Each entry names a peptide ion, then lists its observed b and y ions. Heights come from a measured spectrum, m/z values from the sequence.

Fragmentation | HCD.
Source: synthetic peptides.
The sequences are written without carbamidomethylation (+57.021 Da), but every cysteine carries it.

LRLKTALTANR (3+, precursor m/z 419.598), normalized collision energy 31
(175.119, 8) <y1+>
(231.127, 3) <y4++>
(270.192, 6) <b2+>
(287.669, 2) <y5++>
(289.162, 7) <y2+>
(306.713, 10) <b5++>
(342.232, 11) <b6++>
(360.199, 34) <y3+>
(383.277, 3) <b3+>
(398.774, 5) <b7++>
(461.247, 100) <y4+>
(511.371, 25) <b4+>
(574.331, 34) <y5+>
(612.419, 4) <b5+>
(645.368, 15) <y6+>
(683.456, 11) <b6+>
(746.416, 4) <y7+>
(796.540, 2) <b7+>

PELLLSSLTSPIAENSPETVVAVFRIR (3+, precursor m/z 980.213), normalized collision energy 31
(175.119, 7) <y1+>
(227.103, 49) <b2+>
(340.187, 79) <b3+>
(453.271, 40) <b4+>
(566.355, 14) <b5+>
(643.883, 3) <y11++>
(653.387, 7) <b6+>
(740.419, 4) <b7+>
(744.420, 7) <y13++>
(808.941, 3) <y14++>
(844.460, 6) <y15++>
(949.528, 35) <y17++>
(954.551, 3) <b9+>
(993.044, 26) <y18++>
(1043.568, 57) <y19++>
(1060.663, 3) <y9+>
(1100.110, 22) <y20++>
(1143.626, 44) <y21++>
(1187.142, 100) <y22++>
(1243.684, 60) <y23++>
(1286.758, 3) <y11+>
(1300.226, 25) <y24++>
(1356.768, 17) <y25++>
(1421.290, 3) <y26++>

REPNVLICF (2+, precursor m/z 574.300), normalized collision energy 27
(166.086, 13) <y1+>
(286.151, 1) <b2+>
(298.661, 4) <b5++>
(326.117, 73) <y2+>
(355.203, 13) <b6++>
(411.745, 7) <b7++>
(439.201, 8) <y3+>
(491.761, 3) <b8++>
(497.247, 3) <b4+>
(552.285, 2) <y4+>
(596.315, 24) <b5+>
(709.399, 49) <b6+>
(822.483, 100) <b7+>
(982.514, 16) <b8+>

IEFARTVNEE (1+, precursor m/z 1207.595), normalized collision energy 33
(243.134, 59) <b2+>
(390.202, 45) <b3+>
(391.146, 11) <y3+>
(461.239, 17) <b4+>
(591.262, 5) <y5+>
(617.341, 55) <b5+>
(718.388, 18) <b6+>
(747.363, 14) <y6+>
(817.457, 7) <b7+>
(818.400, 16) <y7+>
(931.500, 22) <b8+>
(965.469, 100) <y8+>
(1060.542, 53) <b9+>
(1094.511, 3) <y9+>

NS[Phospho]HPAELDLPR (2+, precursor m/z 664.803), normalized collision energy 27
(175.119, 2) <y1+>
(272.172, 5) <y2+>
(385.256, 27) <y3+>
(419.107, 2) <b3+>
(455.753, 7) <y8++>
(500.283, 3) <y4+>
(524.283, 19) <y9++>
(613.367, 6) <y5+>
(716.240, 1) <b6+>
(742.409, 5) <y6+>
(813.446, 6) <y7+>
(910.499, 100) <y8+>
(944.351, 2) <b8+>
(1047.558, 1) <y9+>
(1057.435, 1) <b9+>

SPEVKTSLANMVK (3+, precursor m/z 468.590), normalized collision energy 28
(147.113, 65) <y1+>
(185.092, 42) <b2+>
(246.181, 15) <y2+>
(281.655, 8) <y5++>
(314.135, 15) <b3+>
(321.676, 12) <b6++>
(338.197, 8) <y6++>
(365.193, 4) <b7++>
(377.222, 15) <y3+>
(413.203, 12) <b4+>
(421.735, 8) <b8++>
(457.253, 12) <b9++>
(491.265, 46) <y4+>
(496.284, 42) <y9++>
(514.275, 12) <b10++>
(541.298, 12) <b5+>
(545.818, 38) <y10++>
(562.302, 100) <y5+>
(610.339, 81) <y11++>
(629.329, 8) <b12++>
(642.346, 8) <b6+>
(658.866, 69) <y12++>
(675.386, 31) <y6+>
(729.378, 12) <b7+>
(762.418, 38) <y7+>
(863.466, 42) <y8+>
(991.560, 12) <y9+>
(1027.542, 4) <b10+>
(1090.629, 4) <y10+>

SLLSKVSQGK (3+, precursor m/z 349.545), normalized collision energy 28
(147.113, 23) <y1+>
(201.123, 42) <b2+>
(204.134, 20) <y2+>
(323.698, 30) <y6++>
(332.193, 8) <y3+>
(367.214, 63) <y7++>
(419.225, 58) <y4+>
(423.756, 69) <y8++>
(480.298, 4) <y9++>
(518.293, 100) <y5+>
(646.388, 38) <y6+>
(733.420, 73) <y7+>

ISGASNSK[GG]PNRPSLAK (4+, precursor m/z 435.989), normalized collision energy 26
(147.113, 7) <y1+>
(201.123, 17) <b2+>
(218.150, 4) <y2+>
(294.843, 5) <y8+++>
(329.182, 2) <b4+>
(375.556, 1) <y9+++>
(404.567, 7) <y10+++>
(416.214, 1) <b5+>
(430.217, 1) <b8++>
(441.761, 97) <y8++>
(442.581, 2) <y11+++>
(471.592, 17) <y12+++>
(495.271, 24) <y13+++>
(508.602, 16) <b14+++>
(514.278, 29) <y14+++>
(515.319, 2) <y5+>
(530.257, 2) <b6+>
(532.281, 4) <b15+++>
(543.289, 100) <y15+++>
(562.830, 17) <y9++>
(606.346, 42) <y10++>
(617.289, 2) <b7+>
(663.368, 43) <y11++>
(705.858, 1) <b13++>
(706.884, 92) <y12++>
(742.402, 29) <y13++>
(762.400, 4) <b14++>
(770.913, 11) <y14++>
(882.516, 10) <y8+>

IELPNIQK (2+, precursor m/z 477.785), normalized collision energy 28
(147.113, 19) <y1+>
(243.134, 88) <b2+>
(275.171, 8) <y2+>
(300.179, 7) <y5++>
(356.218, 5) <b3+>
(356.721, 8) <y6++>
(388.255, 4) <y3+>
(502.298, 5) <y4+>
(567.314, 5) <b5+>
(599.351, 100) <y5+>
(712.435, 81) <y6+>
(841.478, 32) <y7+>

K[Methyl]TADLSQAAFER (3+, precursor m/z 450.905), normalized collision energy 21
(175.119, 5) <y1+>
(226.119, 3) <y3++>
(261.637, 9) <y4++>
(272.160, 2) <b5++>
(297.156, 8) <y5++>
(304.162, 11) <y2+>
(315.676, 15) <b6++>
(361.185, 9) <y6++>
(379.706, 12) <b7++>
(404.701, 4) <y7++>
(415.224, 30) <b8++>
(430.230, 24) <b4+>
(450.743, 9) <b9++>
(451.230, 83) <y3+>
(522.267, 85) <y4+>
(524.277, 2) <b10++>
(543.314, 58) <b5+>
(593.304, 100) <y5+>
(630.346, 26) <b6+>
(721.363, 18) <y6+>
(758.404, 32) <b7+>
(808.395, 2) <y7+>
(829.441, 11) <b8+>
(900.479, 3) <b9+>

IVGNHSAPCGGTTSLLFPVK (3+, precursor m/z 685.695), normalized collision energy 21
(147.113, 14) <y1+>
(213.160, 33) <b2+>
(246.181, 5) <y2+>
(340.180, 2) <b7++>
(343.234, 84) <y3+>
(388.706, 7) <b8++>
(452.779, 16) <y8++>
(468.721, 30) <b9++>
(490.302, 86) <y4+>
(497.232, 16) <b10++>
(503.303, 7) <y9++>
(521.283, 2) <b5+>
(525.743, 26) <b11++>
(560.324, 5) <y11++>
(576.267, 56) <b12++>
(603.386, 44) <y5+>
(608.315, 5) <b6+>
(626.791, 14) <b13++>
(670.307, 19) <b14++>
(679.352, 79) <b7+>
(688.866, 100) <y13++>
(716.471, 33) <y6+>
(726.849, 30) <b15++>
(783.391, 51) <b16++>
(803.503, 60) <y7+>
(856.925, 23) <b17++>
(904.550, 51) <y8+>
(921.962, 88) <y18++>
(936.436, 14) <b9+>
(954.985, 5) <b19++>
(971.496, 12) <y19++>
(993.457, 7) <b10+>
(1005.598, 12) <y9+>
(1050.479, 12) <b11+>
(1062.619, 12) <y10+>
(1119.641, 23) <y11+>
(1151.526, 7) <b12+>
(1279.672, 2) <y12+>
(1376.724, 5) <y13+>